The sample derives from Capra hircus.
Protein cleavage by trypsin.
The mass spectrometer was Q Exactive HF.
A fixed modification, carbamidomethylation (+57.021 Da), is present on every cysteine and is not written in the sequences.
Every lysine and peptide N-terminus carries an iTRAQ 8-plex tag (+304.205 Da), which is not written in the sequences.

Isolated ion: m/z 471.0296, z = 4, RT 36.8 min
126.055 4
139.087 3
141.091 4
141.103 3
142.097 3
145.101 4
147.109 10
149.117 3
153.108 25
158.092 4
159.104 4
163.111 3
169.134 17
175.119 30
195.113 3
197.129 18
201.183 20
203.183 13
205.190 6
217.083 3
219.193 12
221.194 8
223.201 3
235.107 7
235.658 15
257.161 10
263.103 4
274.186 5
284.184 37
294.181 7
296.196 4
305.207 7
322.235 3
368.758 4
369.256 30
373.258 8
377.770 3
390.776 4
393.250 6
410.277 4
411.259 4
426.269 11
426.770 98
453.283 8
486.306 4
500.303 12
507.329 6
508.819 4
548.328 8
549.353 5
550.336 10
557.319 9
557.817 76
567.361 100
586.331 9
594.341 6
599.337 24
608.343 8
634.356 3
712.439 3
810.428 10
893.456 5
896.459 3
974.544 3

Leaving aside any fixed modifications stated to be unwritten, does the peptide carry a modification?
None to report.

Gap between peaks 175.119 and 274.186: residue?
The peaks are 99.067 apart, matching valine (V) with residue mass 99.068.

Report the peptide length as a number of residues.
11 amino acid residues.

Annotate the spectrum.
158.09: y_1-17, 169.13: int. VP-28, 175.12: y_1, 195.11: int. PP, 197.13: int. VP, 217.08: int. DT, 235.11: int. DF-28, 235.66: y_4^2+, 257.16: y_2-17, 263.10: int. DF, 274.19: y_2, 284.18: y_5^2+, 294.18: int. VPP, 296.20: int. PVV, 369.26: b_1^2+, 373.26: y_3, 393.25: int. VPPV, 426.77: b_2^2+, 453.28: y_4-17, 500.30: b_3^2+, 550.34: y_5-17, 557.82: b_4^2+, 567.36: y_5, 599.34: b_5-18^2+, 608.34: b_5^2+

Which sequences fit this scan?
KDFDTVPPVVR
Assignment confidence: 0.99